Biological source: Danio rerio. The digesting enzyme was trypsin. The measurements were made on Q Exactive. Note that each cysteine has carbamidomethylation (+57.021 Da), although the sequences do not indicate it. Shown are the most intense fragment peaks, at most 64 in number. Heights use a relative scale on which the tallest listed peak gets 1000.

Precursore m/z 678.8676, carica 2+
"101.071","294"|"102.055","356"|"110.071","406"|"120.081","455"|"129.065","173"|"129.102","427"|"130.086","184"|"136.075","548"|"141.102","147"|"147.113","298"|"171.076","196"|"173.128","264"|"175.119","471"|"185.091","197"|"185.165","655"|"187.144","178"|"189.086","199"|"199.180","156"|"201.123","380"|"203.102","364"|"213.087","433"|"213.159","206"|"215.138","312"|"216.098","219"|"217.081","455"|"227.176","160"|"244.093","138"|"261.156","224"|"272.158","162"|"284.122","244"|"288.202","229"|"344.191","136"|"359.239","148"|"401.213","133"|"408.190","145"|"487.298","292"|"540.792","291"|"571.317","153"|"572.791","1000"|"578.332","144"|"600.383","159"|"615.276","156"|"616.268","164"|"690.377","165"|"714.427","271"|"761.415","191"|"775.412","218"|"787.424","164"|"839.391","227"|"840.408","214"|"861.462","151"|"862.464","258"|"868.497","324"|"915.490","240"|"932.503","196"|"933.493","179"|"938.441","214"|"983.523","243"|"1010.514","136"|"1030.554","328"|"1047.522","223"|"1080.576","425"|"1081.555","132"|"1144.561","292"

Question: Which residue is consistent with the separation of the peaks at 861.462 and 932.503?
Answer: Between the peaks lies a gap of 71.041, matching alanine (A), for which the residue mass is 71.037.

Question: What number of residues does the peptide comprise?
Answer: Its length is 12 residues.

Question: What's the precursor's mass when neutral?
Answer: 1355.721 Da; that is (m/z − 1.00728) times 2.

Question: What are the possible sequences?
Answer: VLPDAM(+15.99)NLQLAR
Conf.: firm

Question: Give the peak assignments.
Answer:
- 101.071: immonium Q
- 175.119: y1
- 185.165: a2
- 213.159: b2
- 284.122: internal PDA
- 359.239: y3
- 487.298: y4
- 540.792: y10-64^2+
- 572.791: y10^2+
- 600.383: y5
- 714.427: y6
- 861.462: y7
- 868.497: y8-64
- 932.503: y8
- 983.523: y9-64
- 1047.522: y9
- 1080.576: y10-64
- 1144.561: y10
Likely co-fragmented peptide: VIDPATATSVDLR/2 at m/z 679.37, with y2 288.202, y6 690.377, y7 761.415, y8 862.464, y9 933.493, y10 1030.554